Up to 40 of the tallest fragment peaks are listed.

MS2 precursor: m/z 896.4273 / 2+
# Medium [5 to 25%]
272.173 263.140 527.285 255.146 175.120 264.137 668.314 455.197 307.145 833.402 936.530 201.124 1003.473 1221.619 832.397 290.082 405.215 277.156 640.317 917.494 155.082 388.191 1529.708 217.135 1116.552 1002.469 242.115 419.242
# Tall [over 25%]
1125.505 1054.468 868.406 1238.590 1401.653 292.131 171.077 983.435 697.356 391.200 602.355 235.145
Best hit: VYQYLAADC(+57.02)TSTFPR, 0.99
Mods: carbamidomethylation on C9
Formula: C80H118N20O25S
Monoisotopic mass: 1790.8298 Da
Precursor mass error: +5.7 ppm
Intensity explained: 66%
Bond coverage: 10 of 14
Protein match: Laminin subunit beta-3 (LAMB3, Q13751)
Observed mass: 1790.840 Da
Residues the ladder does not order: V1-Y2, C9-T12
Fragment annotation:
m/z 175.12: y1
m/z 235.15: a2
m/z 255.15: y2-NH3
m/z 263.14: b2
m/z 264.14: int(YQ-CO)
m/z 272.17: y2
m/z 277.16: int(YL)
m/z 292.13: int(YQ)
m/z 391.20: b3
m/z 405.22: int(QYL)
m/z 419.24: y3
m/z 455.20: int(YQY)
m/z 868.41: y7
m/z 983.44: y8
m/z 1054.47: y9
m/z 1125.51: y10
m/z 1238.59: y11
m/z 1401.65: y12
m/z 1529.71: y13

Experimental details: The sample material stems from Homo sapiens. Experimental condition: material: decellularized lung tissue. Proteins were subjected to digestion with trypsin. The instrument in this experiment was Orbitrap Fusion Lumos; ions were fragmented by HCD.